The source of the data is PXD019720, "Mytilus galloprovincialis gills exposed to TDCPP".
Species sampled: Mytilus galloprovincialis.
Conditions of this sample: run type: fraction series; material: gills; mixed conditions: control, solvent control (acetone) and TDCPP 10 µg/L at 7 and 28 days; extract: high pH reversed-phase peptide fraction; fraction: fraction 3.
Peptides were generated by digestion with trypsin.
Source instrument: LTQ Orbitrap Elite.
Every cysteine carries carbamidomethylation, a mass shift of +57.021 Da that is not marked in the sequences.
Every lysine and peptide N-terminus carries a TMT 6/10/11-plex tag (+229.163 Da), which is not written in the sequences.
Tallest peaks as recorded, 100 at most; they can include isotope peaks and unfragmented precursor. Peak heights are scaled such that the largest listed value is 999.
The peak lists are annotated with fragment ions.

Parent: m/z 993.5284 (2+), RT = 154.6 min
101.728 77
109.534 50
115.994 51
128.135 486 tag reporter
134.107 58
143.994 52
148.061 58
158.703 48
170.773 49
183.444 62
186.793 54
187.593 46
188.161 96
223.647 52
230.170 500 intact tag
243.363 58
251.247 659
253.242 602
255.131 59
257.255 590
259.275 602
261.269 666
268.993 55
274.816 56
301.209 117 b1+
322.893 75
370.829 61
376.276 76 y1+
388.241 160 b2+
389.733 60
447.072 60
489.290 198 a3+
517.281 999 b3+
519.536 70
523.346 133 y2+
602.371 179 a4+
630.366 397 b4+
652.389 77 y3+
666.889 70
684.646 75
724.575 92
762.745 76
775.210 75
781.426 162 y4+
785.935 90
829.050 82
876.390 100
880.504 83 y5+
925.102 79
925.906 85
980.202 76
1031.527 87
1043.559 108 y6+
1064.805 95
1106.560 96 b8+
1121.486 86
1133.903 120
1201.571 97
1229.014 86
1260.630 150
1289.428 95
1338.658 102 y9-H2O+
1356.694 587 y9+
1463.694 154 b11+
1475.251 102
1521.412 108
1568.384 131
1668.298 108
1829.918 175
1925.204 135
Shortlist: {"ASEIPSEYVEEFK": 0.99}
PTMs: only the fixed ones
Elemental formula: C85[13C]8H142N16[15N]2O29
Cleavages seen: 10 of 12
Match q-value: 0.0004
Organism: Mytilus galloprovincialis
Precursor neutral mass: 1985.042 Da